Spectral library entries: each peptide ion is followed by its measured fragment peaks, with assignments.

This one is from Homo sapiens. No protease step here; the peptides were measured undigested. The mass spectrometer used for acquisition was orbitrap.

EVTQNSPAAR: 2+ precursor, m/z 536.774
84.0456|3.5 "immonium E-H2O";84.0815|3.4;86.0973|3.0
91.0582|4.1;101.0717|12.6 "immonium Q";102.0556|1.9 "a1"
110.0717|15.1;112.0876|2.1 "immonium R-NH3";119.0819|10.0
129.1027|7.0;136.0759|8.8;147.1137|1.6
149.0449|1.5;156.1021|1.3;158.0927|1.2 "y1-NH3"
159.0761|5.4;159.1133|4.2;167.0556|24.2
173.0925|1.3;175.1197|18.8 "y1";178.6648|1.0
183.1131|14.1;185.0920|2.1 "SP internal";187.0714|4.5
187.1086|1.2;195.0766|2.3;201.1237|43.0 "a2"
202.0832|1.8 "NS internal";203.1041|1.2;212.1032|4.7
213.0864|2.0;216.9989|1.4;217.0236|3.2
223.0645|4.1;226.0807|1.4;229.1187|13.1 "b2"
239.0938|7.8;243.1080|1.6 "QN internal";246.1561|1.7 "y2"
259.1652|1.5;281.0526|3.8;294.1472|2.3
297.0796|1.4;299.0621|100.0;311.1702|4.2
312.1570|11.2 "b3-H2O";313.1168|1.2;317.1339|1.1
317.1928|1.9 "y3";333.1877|2.1;344.1568|2.0 "TQN internal"
344.9765|8.1;359.0280|12.6;375.1630|1.7
390.1426|5.6;397.1320|1.1;397.2188|1.5 "y4-NH3"
404.7079|1.1;405.6973|2.4;413.7112|2.8 "y8-H2O++"
414.2497|30.3 "y4";414.7059|1.2;415.0371|23.1
421.2077|7.8;422.2018|1.3;431.1904|1.5 "TQNS internal"
434.7490|1.5;459.2204|23.8;478.2727|1.2
478.7802|1.9;501.2796|28.4 "y5";504.1043|2.0
505.2410|2.1;506.2336|1.7;510.2465|2.0
520.5993|1.3;527.7706|4.3 "p-H2O++";528.2190|7.3
528.3154|1.5;597.3121|2.0 "y6-H2O";598.2937|6.0 "y6-NH3"
615.3226|69.8 "y6";641.4070|1.7;642.4117|10.8
678.2905|1.9;709.3235|4.6;725.3734|9.8 "y7-H2O"
726.3524|12.1 "y7-NH3";743.3790|26.9 "y7";756.4519|4.7
757.4526|7.6;766.3469|9.0;827.3978|5.2 "b8"
835.3451|3.9;844.4287|63.7 "y8";936.3915|2.8
946.3768|1.7;957.5298|6.0;983.4587|9.1
1027.4817|6.6
How sure: confident, 99%

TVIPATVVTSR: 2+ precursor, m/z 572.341
85.0291|4.8;86.0971|14.0 "immonium L/I";120.0810|2.9
127.0391|3.3;129.1026|1.2;141.1027|2.6 "PA-CO internal"
145.0500|1.1;169.0973|4.1 "PA internal";173.1288|17.5 "a2"
175.1201|1.8 "y1";187.0874|3.1;201.1237|34.5 "b2"
270.1451|1.7 "PAT internal";314.2078|2.0 "b3";363.2004|1.5 "y3"
409.2014|1.8;441.7061|1.0;462.2693|4.3 "y4"
490.7307|1.6;522.7346|2.9;523.2217|1.7
561.3392|3.4 "y5";630.3218|7.4;649.3235|2.6
662.3829|11.3 "y6";667.3307|11.0;711.3571|8.8
733.4198|8.1 "y7";755.3834|3.0;774.3635|1.5
812.4500|10.6;818.3988|8.1;830.4731|100.0 "y8"
893.4029|1.6;937.4440|3.7;943.5623|12.0 "y9"
959.4911|3.7;981.4791|15.7;1023.4821|1.3
1099.4862|2.9;1114.6775|7.5;1121.5466|13.8
1143.5205|34.5;1211.6963|1.7
How sure: confident, 99%

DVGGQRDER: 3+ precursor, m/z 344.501
72.0800|30.3 "immonium V";84.0452|2.2 "immonium E-H2O";84.0815|9.9
87.0560|3.3 "GG-CO internal";88.0398|3.6 "a1";101.0713|2.4 "immonium Q"
102.0555|2.4 "immonium E";112.0873|4.2 "immonium R-NH3";115.0506|2.0 "GG internal"
116.0711|1.2;118.0867|3.4;127.0870|6.6
129.1027|20.8;141.1030|1.3;142.0866|7.7
157.1088|1.1 "y1-H2O";158.0927|1.7 "y1-NH3";169.0974|4.0
170.0816|1.9;175.1196|11.5 "y1";187.1081|65.4 "a2"
215.1023|4.5 "b2";217.7878|1.2;226.1179|1.7
246.1813|2.1;259.1650|1.0;270.1928|1.9
286.1501|2.1 "y2-H2O";287.1349|1.7 "y2-NH3";297.1666|1.3
304.1620|40.5 "y2";348.6947|1.4;363.6610|1.5
380.6892|3.5 "y6++";384.2349|2.3;392.1735|1.9
399.2079|1.2 "GGQR internal";404.2506|1.9;419.1888|2.6 "y3"
442.2528|5.5;463.7245|1.0;466.2802|1.6
466.7439|2.2;497.2094|1.5;498.2786|2.7
514.2365|36.6;558.2625|2.2 "y4-NH3";592.3198|6.2
615.3648|1.4;643.2800|4.8;661.2926|3.4
687.4207|3.3;744.3920|1.7;756.4464|1.1
800.3663|8.1 "y7-NH3";817.3914|100.0 "y7";912.5356|1.7
926.4429|10.3;930.5496|6.2;996.4489|3.9
1012.5874|1.6
How sure: confident, 99%

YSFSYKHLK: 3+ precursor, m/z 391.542
84.0451|3.2;84.0818|11.1 "immonium K-NH3";86.0972|18.9 "immonium L/I"
91.0550|5.2;102.0556|1.9;110.0724|3.4 "immonium H"
112.0878|1.8;116.0712|1.8;119.0496|7.1
120.0811|33.9 "immonium F";129.0667|1.1;129.1026|16.9 "y1-H2O"
130.0865|6.6 "y1-NH3";136.0761|100.0 "immonium Y";147.0443|3.3
147.1133|9.5 "y1";149.0237|12.3;167.0344|3.3
173.1290|2.0;175.1194|8.2;178.0867|5.2
182.1290|2.7;183.1136|9.6;197.1290|5.5
201.1238|3.0;207.1132|40.1 "SF-CO internal";213.6144|1.2
215.1396|10.8;216.9586|3.9;217.0972|1.1 "SF-H2O internal"
221.1288|1.2;223.1085|11.2 "a2";231.1242|5.7
235.1081|8.6 "SF internal";243.1361|2.9;251.1037|1.6 "b2"
251.1493|4.5 "HL internal";260.1980|3.8 "y2";269.1617|1.2
304.1299|1.8 "SFS-H2O internal";312.1794|4.5;316.1086|1.4
316.2027|1.4;322.1401|2.0 "SFS internal";323.1765|1.1
331.0721|1.6;334.1179|2.2;344.7114|2.3 "y5++"
349.0693|3.4;349.2027|1.2;369.6986|4.2
373.7039|2.7;379.2450|1.6 "y3-H2O";380.2375|1.4
385.8621|1.1 "p-NH3+++";397.2552|10.4 "y3";397.7306|1.8
400.2660|4.3;409.1957|1.1;426.2217|8.8
429.2199|1.1;452.7564|1.3 "y7-H2O++";461.7633|7.0 "y7++"
465.2843|2.8;472.2507|1.6;473.8030|15.2
496.2753|2.0 "y8-H2O++";498.2458|5.5;507.2793|1.1
516.2592|1.2 "SYKH internal";522.2786|1.1;523.3362|1.4
525.3513|3.4 "y4";539.3053|21.2;542.3146|1.1
601.3486|2.2;629.3423|6.9;688.4149|6.6 "y5"
697.3962|1.2;698.3960|8.1;732.3475|4.3
738.3848|2.3;757.4398|1.2 "y6-H2O";763.4255|11.6
775.4464|37.7 "y6";795.4484|8.0;863.4406|3.2
999.6148|1.7;1009.5493|19.5 "y8";1155.7133|30.1
How sure: confident, 99%

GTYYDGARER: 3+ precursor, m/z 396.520
84.0450|3.1 "immonium E-H2O";84.0812|1.8;86.0607|9.8
86.0970|2.7;91.0551|1.3;96.0449|3.6
101.0715|1.4;110.0720|1.1;112.0875|2.7 "immonium R-NH3"
113.0715|11.6;115.0873|1.1;119.0495|1.3
120.0811|1.1;129.1026|3.6;131.0820|18.0 "a2"
136.0761|48.8 "immonium Y";155.0816|1.5;159.0766|9.5 "b2"
173.1290|1.6;175.1196|9.3 "y1";183.1129|1.3
202.0863|1.5;215.0826|1.9;218.3806|1.0
219.1130|1.4;237.1240|5.7;276.1344|3.2
281.1251|2.5;286.1520|2.5 "y2-H2O";299.1395|10.1
304.1288|1.7 "b3-H2O";304.1626|1.1 "y2";329.8657|1.4
352.5020|1.8;425.1986|1.4 "y7-NH3++";432.2213|1.6
443.2333|2.1 "y3-NH3";506.2393|1.3 "y8-H2O++";506.7299|2.0 "y8-NH3++"
570.7561|1.2;571.2966|5.3 "y5-NH3";588.3220|71.9 "y5"
643.3162|1.3;686.3219|13.1 "y6-NH3";703.3481|24.4 "y6"
710.3074|1.2;787.3825|2.6;849.3844|4.5 "y7-NH3"
855.3612|1.1;866.4127|84.1 "y7";873.3711|1.8
1029.4756|100.0 "y8";1169.5302|8.5
How sure: confident, 99%